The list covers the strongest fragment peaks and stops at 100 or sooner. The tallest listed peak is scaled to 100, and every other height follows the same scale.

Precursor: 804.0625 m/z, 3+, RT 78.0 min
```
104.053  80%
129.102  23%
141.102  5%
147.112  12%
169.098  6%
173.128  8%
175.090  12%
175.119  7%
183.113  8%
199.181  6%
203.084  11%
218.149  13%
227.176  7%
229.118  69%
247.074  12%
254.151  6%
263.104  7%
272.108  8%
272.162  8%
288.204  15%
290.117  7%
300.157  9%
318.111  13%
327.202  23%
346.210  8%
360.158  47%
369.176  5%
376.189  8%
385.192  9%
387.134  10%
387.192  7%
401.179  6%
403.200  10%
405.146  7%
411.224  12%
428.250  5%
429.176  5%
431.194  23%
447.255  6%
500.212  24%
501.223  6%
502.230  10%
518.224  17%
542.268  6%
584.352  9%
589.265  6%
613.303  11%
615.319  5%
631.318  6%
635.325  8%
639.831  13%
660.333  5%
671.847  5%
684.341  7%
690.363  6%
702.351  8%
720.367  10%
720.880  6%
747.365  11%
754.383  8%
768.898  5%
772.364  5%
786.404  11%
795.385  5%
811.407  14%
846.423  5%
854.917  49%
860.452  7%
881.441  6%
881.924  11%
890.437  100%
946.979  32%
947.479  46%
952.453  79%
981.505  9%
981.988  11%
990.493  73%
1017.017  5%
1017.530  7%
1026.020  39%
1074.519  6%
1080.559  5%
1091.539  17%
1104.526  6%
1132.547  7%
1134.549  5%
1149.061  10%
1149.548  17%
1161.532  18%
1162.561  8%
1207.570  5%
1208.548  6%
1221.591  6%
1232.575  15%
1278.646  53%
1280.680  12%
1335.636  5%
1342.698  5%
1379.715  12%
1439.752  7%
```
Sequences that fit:
  LDMASIASNQTPTKPGYGMTGAAK, probable
  LDMASISANQTPTKPGYGMTGAAK, outside chance
Another sequence also explains some of the peaks.
Calculated monoisotopic mass: 2409.1668 Da
Mass error: -0.5 ppm
Backbone bonds with an ion: 18 of 23
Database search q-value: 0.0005
Neutral mass: 2409.166 Da
Stretches of unproven order: P12-T13, P15-Y17, G18-M19, G21-A22
Assignments under the best match: Imm-M 104.053, y1-H2O 129.102, y1 147.112, int MA-CO 175.090, int MA 203.084, y2 218.149, b2 229.118, int DM 247.074, int MAS-H2O 272.108, y3-NH3 272.162, int MAS 290.117, int TPT 300.157, int DMA 318.111, int PTK 327.202, y4 346.210, b3 360.158, int ASNQ 401.179, a4 403.200, int DMAS 405.146, int TPTK 428.250, b4 431.194, y5 447.255, b5-H2O 500.212, b5 518.224, b6-H2O 613.303, b6 631.318, y7 635.325, y13²⁺ 639.831, b7-H2O 684.341, y14²⁺ 690.363, b7 702.351, y15²⁺ 754.383, y16²⁺ 811.407, y17-NH3²⁺ 846.423, y17²⁺ 854.917, y18-H2O²⁺ 881.441, y18-NH3²⁺ 881.924, y18²⁺ 890.437, y19²⁺ 946.979, y19²⁺+i 947.479, y10 952.453, y20-H2O²⁺ 981.505, y20-NH3²⁺ 981.988, y20²⁺ 990.493, y21-H2O²⁺ 1017.017, y21²⁺ 1026.020, y11 1080.559, y22²⁺ 1091.539, b11 1132.547, y23²⁺ 1149.061, y13 1278.646, y14 1379.715

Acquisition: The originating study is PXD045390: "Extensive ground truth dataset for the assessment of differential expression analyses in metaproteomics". Digest: trypsin. MS instrument: Orbitrap Exploris 480 | fragmentation: HCD.